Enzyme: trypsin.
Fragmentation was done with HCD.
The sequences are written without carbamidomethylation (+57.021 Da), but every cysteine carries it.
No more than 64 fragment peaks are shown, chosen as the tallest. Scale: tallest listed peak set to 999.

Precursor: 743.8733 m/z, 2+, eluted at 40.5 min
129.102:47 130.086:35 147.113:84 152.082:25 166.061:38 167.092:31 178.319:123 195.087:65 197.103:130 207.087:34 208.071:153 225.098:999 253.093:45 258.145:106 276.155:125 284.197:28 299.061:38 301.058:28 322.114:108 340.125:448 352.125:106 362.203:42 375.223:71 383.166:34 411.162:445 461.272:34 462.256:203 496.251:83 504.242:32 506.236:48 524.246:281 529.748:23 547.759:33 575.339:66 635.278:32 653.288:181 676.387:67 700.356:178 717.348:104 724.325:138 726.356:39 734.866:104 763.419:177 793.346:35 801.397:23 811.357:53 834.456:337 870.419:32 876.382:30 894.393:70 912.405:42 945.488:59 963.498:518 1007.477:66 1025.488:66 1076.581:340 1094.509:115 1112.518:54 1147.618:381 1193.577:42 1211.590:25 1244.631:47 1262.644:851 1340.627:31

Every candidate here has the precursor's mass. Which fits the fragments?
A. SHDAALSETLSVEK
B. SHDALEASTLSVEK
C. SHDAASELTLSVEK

Pick B, SHDALEASTLSVEK. Ion matches (b and y): 19 for A, 25 for B and 19 for C.

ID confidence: 99%
Annotated peaks:
129.10 → y1-H2O
130.09 → y1-NH3
147.11 → y1
197.10 → a2
207.09 → b2-H2O
225.10 → b2
253.09 → internal-HD
258.15 → y2-H2O
276.16 → y2
322.11 → b3-H2O
340.13 → b3
375.22 → y3
383.17 → a4
411.16 → b4
462.26 → y4
496.25 → a5
504.24 → b10-H2O 2+
506.24 → b5-H2O
524.25 → b5
547.76 → b11-H2O 2+
575.34 → y5
635.28 → b6-H2O
653.29 → b6
676.39 → y6
700.36 → y13 2+
724.33 → b7
734.87 → parent-H2O 2+
763.42 → y7
793.35 → b8-H2O
811.36 → b8
834.46 → y8
894.39 → b9-H2O
912.41 → b9
945.49 → y9-H2O
963.50 → y9
1007.48 → b10-H2O
1025.49 → b10
1076.58 → y10
1094.51 → b11-H2O
1112.52 → b11
1147.62 → y11
1193.58 → b12-H2O
1211.59 → b12
1244.63 → y12-H2O
1262.64 → y12
1340.63 → b13